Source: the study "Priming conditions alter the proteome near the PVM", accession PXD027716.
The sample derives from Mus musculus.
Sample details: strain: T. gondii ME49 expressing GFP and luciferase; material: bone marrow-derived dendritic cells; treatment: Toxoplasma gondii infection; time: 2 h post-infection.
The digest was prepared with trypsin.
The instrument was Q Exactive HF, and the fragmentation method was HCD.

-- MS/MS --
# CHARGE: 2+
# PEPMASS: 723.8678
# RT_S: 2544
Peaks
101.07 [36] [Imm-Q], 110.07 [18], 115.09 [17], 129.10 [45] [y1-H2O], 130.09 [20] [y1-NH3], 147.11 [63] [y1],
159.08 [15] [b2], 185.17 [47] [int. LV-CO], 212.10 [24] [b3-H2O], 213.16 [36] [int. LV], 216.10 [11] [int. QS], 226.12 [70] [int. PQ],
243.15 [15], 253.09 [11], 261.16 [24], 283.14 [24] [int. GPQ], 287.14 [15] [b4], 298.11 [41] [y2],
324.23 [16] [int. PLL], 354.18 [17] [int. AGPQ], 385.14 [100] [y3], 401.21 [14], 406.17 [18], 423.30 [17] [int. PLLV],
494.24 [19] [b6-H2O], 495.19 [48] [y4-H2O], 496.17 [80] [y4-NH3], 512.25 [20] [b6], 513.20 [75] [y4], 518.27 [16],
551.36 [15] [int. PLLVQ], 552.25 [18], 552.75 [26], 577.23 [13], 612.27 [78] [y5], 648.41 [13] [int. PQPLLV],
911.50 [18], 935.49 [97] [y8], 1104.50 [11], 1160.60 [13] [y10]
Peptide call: ASAGPQPLLVQSC(+47.98)K
Estimated probability: 90%
Monoisotopic mass: 1445.7184 Da
Share of listed intensity explained: 83%
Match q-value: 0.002
Source protein: Talin-1 (Tln1, P26039)
Residues: 944-957
Order not fixed by the main ion series: A1-S2, A3-G4, P5-Q6, P7-L9